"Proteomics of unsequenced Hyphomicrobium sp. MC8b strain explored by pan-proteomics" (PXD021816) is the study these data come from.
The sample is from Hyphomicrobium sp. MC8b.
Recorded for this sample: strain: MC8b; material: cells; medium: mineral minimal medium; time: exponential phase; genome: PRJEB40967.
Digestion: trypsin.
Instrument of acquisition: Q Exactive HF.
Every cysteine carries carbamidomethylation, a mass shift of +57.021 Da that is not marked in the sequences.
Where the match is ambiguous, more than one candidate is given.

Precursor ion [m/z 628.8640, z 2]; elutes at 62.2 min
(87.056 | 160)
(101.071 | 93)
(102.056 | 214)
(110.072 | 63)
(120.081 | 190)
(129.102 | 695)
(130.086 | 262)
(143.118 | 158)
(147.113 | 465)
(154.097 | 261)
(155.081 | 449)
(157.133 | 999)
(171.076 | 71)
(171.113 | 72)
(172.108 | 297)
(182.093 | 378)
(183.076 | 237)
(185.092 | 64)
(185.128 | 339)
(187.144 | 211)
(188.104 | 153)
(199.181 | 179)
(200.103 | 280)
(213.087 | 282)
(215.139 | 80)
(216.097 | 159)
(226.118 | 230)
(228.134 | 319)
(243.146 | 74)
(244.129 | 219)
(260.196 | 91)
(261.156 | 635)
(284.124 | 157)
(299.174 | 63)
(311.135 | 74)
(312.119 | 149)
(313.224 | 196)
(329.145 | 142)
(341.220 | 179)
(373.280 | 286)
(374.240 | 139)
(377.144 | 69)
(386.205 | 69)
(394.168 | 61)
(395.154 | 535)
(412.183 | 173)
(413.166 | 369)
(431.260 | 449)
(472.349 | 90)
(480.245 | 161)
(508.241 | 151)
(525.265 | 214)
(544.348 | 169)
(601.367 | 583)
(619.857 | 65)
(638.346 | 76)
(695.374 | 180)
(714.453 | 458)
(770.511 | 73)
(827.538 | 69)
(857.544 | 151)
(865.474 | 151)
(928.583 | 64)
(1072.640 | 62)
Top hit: QAETLIGLGLNK, 0.99
PTMs: none
Molecular formula: C55H97N15O18
Precursor mass error: -0.1 ppm
Matched intensity: 60%
Bond coverage: 10 of 11
Precursor neutral mass: 1255.713 Da
Order taken from the database: Q1-A2
Identified fragments:
  87.056 N immonium
  101.071 a1
  102.056 E immonium
  129.102 y1-H2O
  130.086 y1-NH3
  143.118 int IG-CO
  147.113 y1
  171.113 int IG
  172.108 a2
  182.093 b2-H2O
  183.076 b2-NH3
  187.144 int TL-CO
  200.103 b2
  215.139 int TL
  228.134 int LN
  243.146 y2-H2O
  244.129 y2-NH3
  261.156 y2
  311.135 b3-H2O
  312.119 b3-NH3
  329.145 b3
  341.220 int IGLG
  374.240 y3
  412.183 b4-H2O
  413.166 b4-NH3
  431.260 y4
  525.265 b5-H2O
  544.348 y5
  601.367 y6
  619.857 precursor-H2O 2+
  638.346 b6-H2O
  695.374 b7-H2O
  714.453 y7
  827.538 y8
  865.474 b9-H2O
  928.583 y9